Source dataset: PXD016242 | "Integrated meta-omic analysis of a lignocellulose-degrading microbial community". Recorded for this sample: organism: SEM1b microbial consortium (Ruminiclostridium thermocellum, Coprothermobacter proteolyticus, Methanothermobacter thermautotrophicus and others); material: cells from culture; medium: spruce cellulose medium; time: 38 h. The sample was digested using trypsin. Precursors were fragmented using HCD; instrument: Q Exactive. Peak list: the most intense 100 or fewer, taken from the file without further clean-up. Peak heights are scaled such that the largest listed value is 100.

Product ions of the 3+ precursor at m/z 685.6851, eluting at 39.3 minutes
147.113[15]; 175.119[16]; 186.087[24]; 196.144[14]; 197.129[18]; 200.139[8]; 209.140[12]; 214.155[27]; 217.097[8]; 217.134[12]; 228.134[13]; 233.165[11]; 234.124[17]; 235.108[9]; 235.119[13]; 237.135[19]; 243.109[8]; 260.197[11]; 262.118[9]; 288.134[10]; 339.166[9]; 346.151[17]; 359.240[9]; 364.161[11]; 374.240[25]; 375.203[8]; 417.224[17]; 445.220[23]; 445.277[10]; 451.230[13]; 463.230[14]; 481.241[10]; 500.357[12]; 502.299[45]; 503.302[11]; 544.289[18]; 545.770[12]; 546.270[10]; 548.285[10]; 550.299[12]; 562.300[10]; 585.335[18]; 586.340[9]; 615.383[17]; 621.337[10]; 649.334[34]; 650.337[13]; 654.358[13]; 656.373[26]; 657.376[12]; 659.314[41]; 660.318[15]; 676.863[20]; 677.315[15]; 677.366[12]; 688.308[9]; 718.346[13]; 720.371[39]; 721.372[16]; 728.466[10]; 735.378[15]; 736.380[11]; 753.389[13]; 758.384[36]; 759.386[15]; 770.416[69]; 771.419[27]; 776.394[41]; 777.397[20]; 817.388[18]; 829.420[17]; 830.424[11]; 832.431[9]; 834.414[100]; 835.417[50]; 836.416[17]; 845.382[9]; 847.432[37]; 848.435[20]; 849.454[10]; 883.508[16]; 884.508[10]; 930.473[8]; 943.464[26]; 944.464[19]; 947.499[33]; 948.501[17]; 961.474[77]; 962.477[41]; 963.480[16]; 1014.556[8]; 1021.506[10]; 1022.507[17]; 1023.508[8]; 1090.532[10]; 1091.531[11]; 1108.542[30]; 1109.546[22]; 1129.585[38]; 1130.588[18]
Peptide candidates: {"EPHVVDVANFLNAM(+15.99)GANIK": "very high, 99%"}
Calculated monoisotopic mass: 2054.0255 Da
Precursor mass error: +3.9 ppm
Cleavages seen: 16 of 18
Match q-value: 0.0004
Neutral mass: 2054.033 Da
Order taken from the database: E1-H3
Interpreted peaks: 147.113 [y(1)], 186.087 [AN internal], 200.139 [LN-CO internal], 209.140 [HV-CO internal], 228.134 [LN internal], 234.124 [NF-CO internal], 235.119 [PH internal], 237.135 [HV internal], 243.109 [GAN internal], 260.197 [y(2)], 262.118 [NF internal], 339.166 [b(6)++], 346.151 [b(3)-H2O], 364.161 [b(3)], 374.240 [y(3)], 375.203 [NFL internal], 445.220 [b(4)-H2O], 445.277 [y(4)], 451.230 [HVVD internal], 463.230 [b(4)], 481.241 [b(9)++], 502.299 [y(5)], 503.302 [y(5) isotope], 544.289 [b(5)-H2O], 545.770 [b(10)-H2O++], 546.270 [b(10)-H2O++ isotope], 548.285 [PHVVD internal], 562.300 [b(5)], 585.335 [y(6)-CH4SO], 586.340 [y(6)-CH4SO isotope], 649.334 [y(6)], 650.337 [y(6) isotope], 656.373 [y(7)-CH4SO], 657.376 [y(7)-CH4SO isotope], 659.314 [b(6)-H2O], 660.318 [b(6)-H2O isotope], 720.371 [y(7)], 721.372 [y(7) isotope], 758.384 [b(7)-H2O], 759.386 [b(7)-H2O isotope], 770.416 [y(8)-CH4SO], 771.419 [y(8)-CH4SO isotope], 776.394 [b(7)], 777.397 [b(7) isotope], 817.388 [y(8)-NH3], 829.420 [b(8)-H2O], 830.424 [b(8)-H2O isotope], 834.414 [y(8)], 835.417 [y(8) isotope], 836.416 [y(8) 2nd isotope], 847.432 [b(8)], 848.435 [b(8) isotope], 930.473 [y(9)-NH3], 943.464 [b(9)-H2O], 944.464 [b(9)-H2O isotope], 947.499 [y(9)], 948.501 [y(9) isotope], 961.474 [b(9)], 962.477 [b(9) isotope], 963.480 [b(9) 2nd isotope], 1090.532 [b(10)-H2O], 1091.531 [b(10)-H2O isotope], 1108.542 [b(10)], 1109.546 [b(10) isotope]